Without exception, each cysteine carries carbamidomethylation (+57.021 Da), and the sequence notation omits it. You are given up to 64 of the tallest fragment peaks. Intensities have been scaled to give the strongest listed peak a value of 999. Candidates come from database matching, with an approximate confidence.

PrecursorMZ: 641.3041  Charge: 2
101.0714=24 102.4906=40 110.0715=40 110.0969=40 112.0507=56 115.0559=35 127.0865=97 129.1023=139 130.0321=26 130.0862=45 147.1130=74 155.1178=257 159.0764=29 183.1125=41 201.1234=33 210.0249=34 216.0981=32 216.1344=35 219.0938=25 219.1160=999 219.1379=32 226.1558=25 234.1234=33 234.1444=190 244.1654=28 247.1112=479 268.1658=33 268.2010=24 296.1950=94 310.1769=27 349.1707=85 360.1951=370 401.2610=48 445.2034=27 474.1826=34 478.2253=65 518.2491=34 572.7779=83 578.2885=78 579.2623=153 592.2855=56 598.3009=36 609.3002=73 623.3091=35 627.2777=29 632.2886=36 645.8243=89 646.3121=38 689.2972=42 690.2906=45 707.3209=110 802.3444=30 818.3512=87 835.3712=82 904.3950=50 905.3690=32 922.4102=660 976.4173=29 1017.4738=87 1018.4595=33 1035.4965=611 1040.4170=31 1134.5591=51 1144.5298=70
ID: M[Oxidation]VLSQQTEDSK (confidence 99%)
PTMs: oxidation on M1; Elemental formula: C51H88N14O22S; Theoretical neutral mass: 1280.5918 Da; Explained intensity: 72%; Backbone bonds with an ion: 9 of 10; Organism: Homo sapiens; Observed mass: 1280.594 Da
Fragment assignments:
m/z 101.0714: imm(Q)
m/z 129.1023: y1-H2O
m/z 130.0862: y1-NH3
m/z 147.1130: y1
m/z 183.1125: b2-CH4SO
m/z 201.1234: int. LS
m/z 216.0981: int. SQ
m/z 216.1344: y2-H2O
m/z 219.1160: a2
m/z 234.1444: y2
m/z 247.1112: b2
m/z 296.1950: b3-CH4SO
m/z 349.1707: y3
m/z 360.1951: b3
m/z 445.2034: int. SQQT
m/z 474.1826: int. QTED
m/z 518.2491: y9 2+
m/z 579.2623: y5
m/z 609.3002: precursor-CH4SO 2+
m/z 690.2906: y6-NH3
m/z 707.3209: y6
m/z 818.3512: y7-NH3
m/z 835.3712: y7
m/z 904.3950: y8-H2O
m/z 922.4102: y8
m/z 1018.4595: y9-NH3
m/z 1035.4965: y9
m/z 1134.5591: y10

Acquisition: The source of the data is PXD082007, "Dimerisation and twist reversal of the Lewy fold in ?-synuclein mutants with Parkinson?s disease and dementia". Biological source: Homo sapiens. The sample: material: brain; extract: sarkosyl-insoluble fraction; clinical group: Parkinson's disease; method: label-free LC-MS/MS, Q Exactive Plus. Peptides were generated by digestion with trypsin. Ions fragmented via HCD.